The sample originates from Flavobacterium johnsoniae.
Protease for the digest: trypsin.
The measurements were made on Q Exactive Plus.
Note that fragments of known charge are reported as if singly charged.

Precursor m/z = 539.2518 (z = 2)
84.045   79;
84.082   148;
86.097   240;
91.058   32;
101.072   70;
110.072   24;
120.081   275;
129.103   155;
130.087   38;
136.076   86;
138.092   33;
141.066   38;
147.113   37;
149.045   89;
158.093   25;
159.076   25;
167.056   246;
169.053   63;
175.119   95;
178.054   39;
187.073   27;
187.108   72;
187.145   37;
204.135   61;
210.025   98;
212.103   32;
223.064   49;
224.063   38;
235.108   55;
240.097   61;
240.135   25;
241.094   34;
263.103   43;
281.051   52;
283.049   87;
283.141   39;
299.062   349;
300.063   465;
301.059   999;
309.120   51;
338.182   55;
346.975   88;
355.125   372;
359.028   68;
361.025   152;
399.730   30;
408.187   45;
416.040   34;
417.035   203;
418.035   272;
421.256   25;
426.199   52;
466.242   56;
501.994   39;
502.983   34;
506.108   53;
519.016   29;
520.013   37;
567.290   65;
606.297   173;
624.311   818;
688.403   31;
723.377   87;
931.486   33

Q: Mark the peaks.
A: a1 = 84.045, Imm-Q = 101.072, Imm-Y = 136.076, a2 = 141.066, y1-NH3 = 158.093, y1 = 175.119, a3 = 212.103, b3 = 240.097, y2 = 338.182, b4 = 355.125, y3 = 466.242, y4 = 567.290, y5-H2O = 606.297, y5 = 624.311, y6 = 723.377

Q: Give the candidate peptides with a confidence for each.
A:
1. (-17.03)-QGADVGTQYR: secure

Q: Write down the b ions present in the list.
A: b3 and b4.